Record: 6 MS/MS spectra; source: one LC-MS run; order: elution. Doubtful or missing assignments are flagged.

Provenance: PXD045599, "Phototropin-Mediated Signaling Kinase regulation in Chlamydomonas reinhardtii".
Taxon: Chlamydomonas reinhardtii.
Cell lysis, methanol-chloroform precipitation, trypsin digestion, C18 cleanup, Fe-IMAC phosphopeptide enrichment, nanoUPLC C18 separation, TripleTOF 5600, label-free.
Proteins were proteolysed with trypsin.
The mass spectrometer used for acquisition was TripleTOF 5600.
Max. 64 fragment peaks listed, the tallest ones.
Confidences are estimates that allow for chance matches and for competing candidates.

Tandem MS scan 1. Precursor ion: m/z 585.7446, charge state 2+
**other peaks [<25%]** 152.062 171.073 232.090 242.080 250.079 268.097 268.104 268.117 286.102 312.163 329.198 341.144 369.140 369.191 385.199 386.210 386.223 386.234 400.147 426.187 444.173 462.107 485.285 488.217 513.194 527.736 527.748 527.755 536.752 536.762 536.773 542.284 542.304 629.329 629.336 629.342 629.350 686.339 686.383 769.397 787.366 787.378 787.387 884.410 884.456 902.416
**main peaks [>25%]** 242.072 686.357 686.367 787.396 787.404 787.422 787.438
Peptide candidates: {"S(ph)TDTGSGVGGPR": 0.70, "ST(ph)DTGSGVGGPR": 0.30}
Same sequence; the site is what is uncertain.
From protein: VASt domain-containing protein (CHLRE_16g664050v5, A0A2K3CTR2); Residues: 185-196; Precursor neutral mass: 1169.475 Da
Fragment ions, taking the likeliest candidate:
y3	329.20
y4	386.21
y5	485.29
y6	542.30
y7	629.34
y8	686.36
y9	787.40
y10	902.42
y3-NH3	312.16
y4-NH3	369.19
y9-H2O	769.40
y9-H2O++	385.20
y10-H2O	884.41
b3-H3PO4	286.10
b5-H3PO4	444.17
precursor-H3PO4++	536.75

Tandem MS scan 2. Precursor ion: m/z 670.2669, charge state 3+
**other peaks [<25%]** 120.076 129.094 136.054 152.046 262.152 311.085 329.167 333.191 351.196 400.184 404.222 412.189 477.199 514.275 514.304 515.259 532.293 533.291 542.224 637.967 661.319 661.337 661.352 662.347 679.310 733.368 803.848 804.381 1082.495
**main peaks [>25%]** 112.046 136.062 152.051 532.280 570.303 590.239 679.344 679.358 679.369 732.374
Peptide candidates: {"GRADIGS(ph)S(ph)DEEAEQAASR": 0.90}
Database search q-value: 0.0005; From protein: ubiquitinyl hydrolase 1 (CHLRE_14g629300v5, A0A2K3CYM2); Residues: 595-612; Precursor neutral mass: 2007.779 Da
Fragment ions:
y2	262.15
y3	333.19
y4	404.22
y5	532.28
y6	661.32
y7	732.37
b6	570.30
y5-H2O	514.28
y5-NH3	515.26
internal-AEQA	400.18

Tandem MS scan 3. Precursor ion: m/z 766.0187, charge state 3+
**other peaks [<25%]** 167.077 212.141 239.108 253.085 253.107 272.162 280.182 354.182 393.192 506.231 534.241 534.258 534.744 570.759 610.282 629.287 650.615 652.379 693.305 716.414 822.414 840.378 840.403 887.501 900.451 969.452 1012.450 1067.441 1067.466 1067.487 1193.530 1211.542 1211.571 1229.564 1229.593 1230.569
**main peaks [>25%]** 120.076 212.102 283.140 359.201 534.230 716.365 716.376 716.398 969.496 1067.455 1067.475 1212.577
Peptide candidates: {"GATAFGAAHDSATAPSS(ph)PLM(ox)SPR": 0.55, "GATAFGAAHDSATAPS(ph)SPLM(ox)SPR": 0.05}
Same sequence; the site is what is uncertain.
Precursor neutral mass: 2295.034 Da
Fragment ions, taking the likeliest candidate:
y3	359.20
y4	506.23
y6	716.38
y9	1067.46
y9++	534.23
b14	1229.56
y6-CH4SO	652.38
y9-H3PO4	969.50
y12-H3PO4	1212.58
b3-H2O	212.10
b4-H2O	283.14
b13-H2O++	570.76
b14-H2O	1211.54
b22-H3PO4++	1012.45
b14 isotope	1230.57

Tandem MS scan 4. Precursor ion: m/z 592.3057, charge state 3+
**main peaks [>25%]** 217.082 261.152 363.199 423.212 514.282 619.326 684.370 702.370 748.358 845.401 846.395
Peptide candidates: {"SDSLTVVEVPEGVDSNK": 0.90}
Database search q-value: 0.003; Precursor neutral mass: 1773.895 Da
Fragment ions:
y2	261.15
y7	748.36
y8	845.40
b7	702.37
b7-H2O	684.37

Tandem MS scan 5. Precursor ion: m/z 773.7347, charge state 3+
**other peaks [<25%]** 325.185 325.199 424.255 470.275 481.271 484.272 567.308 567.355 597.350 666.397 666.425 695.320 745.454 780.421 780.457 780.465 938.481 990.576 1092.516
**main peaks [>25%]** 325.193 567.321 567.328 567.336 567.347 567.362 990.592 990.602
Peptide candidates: {"AVS(ph)PFIFSDEGVPINVPPPTR": 0.90}
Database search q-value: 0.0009; From protein: Uncharacterized protein (CHLRE_15g639100v5, A0A2K3CWR1); Residues: 631-651; Precursor neutral mass: 2318.182 Da
Fragment ions:
y4	470.28
y5	567.33
y6	666.40
y9	990.58
b6	695.32
y6-NH3++	325.19
internal-VPIN	424.26

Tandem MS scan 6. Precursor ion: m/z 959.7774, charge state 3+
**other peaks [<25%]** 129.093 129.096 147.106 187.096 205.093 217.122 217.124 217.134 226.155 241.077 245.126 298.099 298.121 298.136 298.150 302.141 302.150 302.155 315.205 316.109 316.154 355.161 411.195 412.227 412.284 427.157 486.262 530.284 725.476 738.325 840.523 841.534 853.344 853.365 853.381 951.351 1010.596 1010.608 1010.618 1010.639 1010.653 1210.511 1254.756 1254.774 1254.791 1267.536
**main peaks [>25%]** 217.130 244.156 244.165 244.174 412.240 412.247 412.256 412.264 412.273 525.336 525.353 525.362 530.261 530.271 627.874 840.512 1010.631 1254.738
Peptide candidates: {"EEPGAGAGS(ph)EEDVEADPFGLDSLLPAPK": 0.50, "EEPGAGAGSEEDVEADPFGLDS(ph)LLPAPK": 0.10}
Same sequence; the site is what is uncertain.
Precursor neutral mass: 2876.310 Da
Fragment ions, taking the likeliest candidate:
y2	244.17
y3	315.21
y4	412.26
y5	525.34
y10	1010.60
y2-H2O	226.16
y8-NH3++	412.23